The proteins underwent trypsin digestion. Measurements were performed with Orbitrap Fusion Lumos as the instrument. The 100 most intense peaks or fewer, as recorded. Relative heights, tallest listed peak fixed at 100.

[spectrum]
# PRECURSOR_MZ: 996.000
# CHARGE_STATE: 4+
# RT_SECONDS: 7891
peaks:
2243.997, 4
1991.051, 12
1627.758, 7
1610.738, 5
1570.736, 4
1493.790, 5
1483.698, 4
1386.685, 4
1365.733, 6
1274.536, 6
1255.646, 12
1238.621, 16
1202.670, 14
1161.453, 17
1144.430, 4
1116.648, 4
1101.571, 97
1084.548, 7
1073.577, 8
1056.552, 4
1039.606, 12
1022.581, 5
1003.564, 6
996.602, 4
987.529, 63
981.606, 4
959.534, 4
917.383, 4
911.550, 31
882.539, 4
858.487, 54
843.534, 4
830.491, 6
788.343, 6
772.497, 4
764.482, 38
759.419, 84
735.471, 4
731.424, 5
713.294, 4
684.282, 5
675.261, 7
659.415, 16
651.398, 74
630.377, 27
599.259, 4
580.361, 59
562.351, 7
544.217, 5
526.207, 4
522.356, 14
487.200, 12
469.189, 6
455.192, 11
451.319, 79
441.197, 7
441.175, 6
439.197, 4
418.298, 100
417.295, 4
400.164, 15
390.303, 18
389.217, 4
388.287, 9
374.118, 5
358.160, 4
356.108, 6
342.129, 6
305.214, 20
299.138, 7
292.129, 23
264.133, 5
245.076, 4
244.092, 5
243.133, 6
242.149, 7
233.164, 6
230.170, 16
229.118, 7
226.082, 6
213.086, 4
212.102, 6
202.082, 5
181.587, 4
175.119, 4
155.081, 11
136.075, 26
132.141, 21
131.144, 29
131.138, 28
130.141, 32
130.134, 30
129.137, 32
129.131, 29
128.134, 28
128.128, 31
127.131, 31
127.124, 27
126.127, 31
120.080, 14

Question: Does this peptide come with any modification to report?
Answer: Yes, this peptide has a TMTpro tag on the N-terminus and a TMTpro tag on K29.

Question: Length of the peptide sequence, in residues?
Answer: 29 residues long.

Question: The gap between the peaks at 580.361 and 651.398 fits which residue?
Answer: The gap comes to 71.037. The residue that fits is alanine (A), residue mass 71.037.

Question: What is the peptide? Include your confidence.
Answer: [+304.2071]-LPDEVENPGMNSGMLEEDLIQYYQFLAEK[+304.2071] - 0.99

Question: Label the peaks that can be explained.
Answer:
y1: 451.319
y2: 580.361
y3: 651.398
y4: 764.482
y5: 911.550
y6: 1039.606
y7: 1202.670
y8: 1365.733
y9: 1493.790
b1: 418.298
b3: 630.377
b4: 759.419
b5: 858.487
b6: 987.529
b7: 1101.571
b9: 1255.646
b10: 1386.685
y2-18: 562.351
y6-17: 1022.581
b7-17: 1084.548
b9-17: 1238.621
b11-17: 1483.698
b12-17: 1570.736
b13-17: 1627.758
b18-18: 2243.997
a1: 390.303
a4: 731.424
a5: 830.491
a6: 959.534
a7: 1073.577
int(PG): 155.081
int(NS): 202.082
int(NP): 212.102
int(PD): 213.086
int(EN-18): 226.082
int(EV): 229.118
int(IQ): 242.149
int(LE): 243.133
int(EN): 244.092
int(DE): 245.076
int(QY-28): 264.133
int(QY): 292.129
int(PDE): 342.129
int(EED-18): 356.108
int(EVE): 358.160
int(EED): 374.118
int(QFL): 389.217
int(NPGM): 400.164
int(YQF): 439.197
int(PDEV): 441.197
int(QYY): 455.192
int(LEED): 487.200
int(PGMNSG): 544.217
int(PDEVEN): 684.282
imm. F: 120.080
imm. Y: 136.075
cleaved tag: 305.214
reporter ion: 126.127
reporter ion: 127.124
reporter ion: 127.131
reporter ion: 128.128
reporter ion: 128.134
reporter ion: 129.131
reporter ion: 129.137
reporter ion: 130.134
reporter ion: 130.141
reporter ion: 131.138
reporter ion: 131.144
reporter ion: 132.141

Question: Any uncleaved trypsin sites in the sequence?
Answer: Missed cleavages: none.

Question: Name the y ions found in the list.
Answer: y1, y2, y3, y4, y5, y6, y7, y8 and y9.

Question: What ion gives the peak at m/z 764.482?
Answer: m/z 764.482 corresponds to y4, i.e. the last 4 residues (LAEK), charge 1+.

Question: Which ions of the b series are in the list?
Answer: b1, b3, b4, b5, b6, b7, b9 and b10.